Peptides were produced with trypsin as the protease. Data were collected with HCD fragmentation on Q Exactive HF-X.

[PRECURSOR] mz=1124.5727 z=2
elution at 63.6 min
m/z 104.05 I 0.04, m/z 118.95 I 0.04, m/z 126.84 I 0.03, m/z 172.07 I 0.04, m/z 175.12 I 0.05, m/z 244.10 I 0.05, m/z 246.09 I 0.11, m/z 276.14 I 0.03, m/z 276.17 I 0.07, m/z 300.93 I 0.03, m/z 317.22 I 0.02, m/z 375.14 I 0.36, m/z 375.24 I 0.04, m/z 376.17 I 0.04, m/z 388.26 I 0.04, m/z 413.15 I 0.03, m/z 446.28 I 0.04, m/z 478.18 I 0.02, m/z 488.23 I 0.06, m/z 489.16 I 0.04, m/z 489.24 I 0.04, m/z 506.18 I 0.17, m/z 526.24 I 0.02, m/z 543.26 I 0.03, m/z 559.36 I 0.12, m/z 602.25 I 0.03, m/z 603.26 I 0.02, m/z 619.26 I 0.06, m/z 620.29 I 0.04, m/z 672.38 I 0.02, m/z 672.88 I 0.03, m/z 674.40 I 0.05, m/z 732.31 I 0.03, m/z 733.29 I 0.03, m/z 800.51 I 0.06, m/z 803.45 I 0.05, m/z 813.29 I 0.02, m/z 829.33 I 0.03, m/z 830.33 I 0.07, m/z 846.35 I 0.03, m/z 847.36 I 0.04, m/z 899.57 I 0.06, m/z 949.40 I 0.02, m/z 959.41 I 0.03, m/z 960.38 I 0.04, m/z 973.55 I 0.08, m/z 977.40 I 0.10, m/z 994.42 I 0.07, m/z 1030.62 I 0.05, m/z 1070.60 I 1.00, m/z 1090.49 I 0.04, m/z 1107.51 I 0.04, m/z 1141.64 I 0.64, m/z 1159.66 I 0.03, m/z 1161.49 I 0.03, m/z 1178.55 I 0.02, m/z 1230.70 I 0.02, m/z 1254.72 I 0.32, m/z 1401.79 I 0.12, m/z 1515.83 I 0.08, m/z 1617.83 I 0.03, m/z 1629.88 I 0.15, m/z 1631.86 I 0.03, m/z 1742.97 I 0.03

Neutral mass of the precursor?
2247.131 Da, calculated as (m/z − 1.00728) × 2.

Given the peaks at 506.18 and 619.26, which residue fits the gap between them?
A difference of 113.08 is observed; it matches leucine or isoleucine (L/I), residue mass 113.08.

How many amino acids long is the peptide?
Length: 20 residues.

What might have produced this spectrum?
1. MNEMINNFIAPGLEDLAVTR | 99%

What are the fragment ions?
y1 at 175.12, y2 at 276.17, y3 at 375.24, y4 at 446.28, y5 at 559.36, y6 at 674.40, y9 at 973.55, y10 at 1070.60, y11 at 1141.64, y12 at 1254.72, y13 at 1401.79, y14 at 1515.83, y15 at 1629.88, y16 at 1742.97, b2 at 246.09, b3 at 375.14, b4 at 506.18, b5 at 619.26, b7 at 847.36, b8 at 994.42, b9 at 1107.51, b10 at 1178.55, b4-NH3 at 489.16, b7-NH3 at 830.33, b8-NH3 at 977.40, b9-NH3 at 1090.49, NE internal at 244.10, NNF internal at 376.17, NEMI internal at 488.23, immonium M at 104.05

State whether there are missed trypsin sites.
Zero missed sites.

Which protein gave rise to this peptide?
Methionine--tRNA ligase (metG, A0AB35FXN5, Leuconostoc gelidum), residues 231 to 250; number of other genes with the same peptide: 1.